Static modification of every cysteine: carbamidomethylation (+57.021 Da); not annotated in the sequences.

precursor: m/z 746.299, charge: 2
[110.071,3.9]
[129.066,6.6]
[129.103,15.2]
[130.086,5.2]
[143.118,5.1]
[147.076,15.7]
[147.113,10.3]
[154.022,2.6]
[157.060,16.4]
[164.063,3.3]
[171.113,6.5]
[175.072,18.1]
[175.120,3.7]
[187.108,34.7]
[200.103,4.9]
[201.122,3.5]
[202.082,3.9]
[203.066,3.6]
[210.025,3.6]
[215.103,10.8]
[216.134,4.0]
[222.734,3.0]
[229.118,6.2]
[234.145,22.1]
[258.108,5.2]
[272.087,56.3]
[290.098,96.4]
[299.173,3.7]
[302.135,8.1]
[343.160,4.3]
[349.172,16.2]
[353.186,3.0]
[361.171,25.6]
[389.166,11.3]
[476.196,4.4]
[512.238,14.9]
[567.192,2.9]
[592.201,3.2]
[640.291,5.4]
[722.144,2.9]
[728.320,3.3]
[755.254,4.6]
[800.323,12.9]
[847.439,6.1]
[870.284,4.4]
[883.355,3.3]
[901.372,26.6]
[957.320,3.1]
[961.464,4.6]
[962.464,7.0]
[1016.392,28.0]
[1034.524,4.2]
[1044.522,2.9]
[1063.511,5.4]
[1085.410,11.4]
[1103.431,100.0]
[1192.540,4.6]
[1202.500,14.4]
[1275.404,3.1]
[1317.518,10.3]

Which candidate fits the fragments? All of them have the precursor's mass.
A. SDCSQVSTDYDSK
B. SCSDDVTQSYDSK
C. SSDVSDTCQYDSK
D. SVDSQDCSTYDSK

Which one? C, SSDVSDTCQYDSK. Counting the matched b and y ions gives 6 for A, 4 for B, 15 for C and 8 for D.

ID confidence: very high
Annotated peaks:
1103.431 y9
290.098 b3
272.087 b3-H2O
187.108 internal VS
1016.392 y8
901.372 y7
361.171 a4
234.145 y2
175.072 b2
157.060 b2-H2O
349.172 y3
147.076 a2
129.103 y1-H2O
512.238 y4
1202.500 y10
800.323 y6
1085.410 y9-H2O
389.166 b4
215.103 internal DV
1317.518 y11
147.113 y1
302.135 internal SDV
640.291 y5
130.086 y1-NH3
476.196 b5
216.134 y2-H2O
203.066 internal SD
883.355 y7-H2O
567.192 internal CQYD